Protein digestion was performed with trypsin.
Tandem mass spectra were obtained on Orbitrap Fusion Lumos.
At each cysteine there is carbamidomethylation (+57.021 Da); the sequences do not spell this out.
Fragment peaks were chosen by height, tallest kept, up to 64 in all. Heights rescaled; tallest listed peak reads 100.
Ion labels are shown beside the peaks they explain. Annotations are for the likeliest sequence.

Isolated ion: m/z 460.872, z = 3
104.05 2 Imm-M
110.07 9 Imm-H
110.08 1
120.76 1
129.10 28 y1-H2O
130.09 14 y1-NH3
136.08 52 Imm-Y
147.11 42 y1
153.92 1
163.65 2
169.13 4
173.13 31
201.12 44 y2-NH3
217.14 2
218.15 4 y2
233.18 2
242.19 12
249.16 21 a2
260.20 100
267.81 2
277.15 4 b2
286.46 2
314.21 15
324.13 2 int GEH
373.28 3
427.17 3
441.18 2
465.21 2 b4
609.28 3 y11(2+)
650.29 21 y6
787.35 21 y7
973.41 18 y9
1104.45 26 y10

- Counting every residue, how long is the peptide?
  12 amino acid residues.

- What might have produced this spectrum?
  YLMGEHGQSCAK
Estimated confidence: 0.99

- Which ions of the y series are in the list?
  y1, y2, y6, y7, y9, y10 and y11.

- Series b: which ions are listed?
  b2 and b4.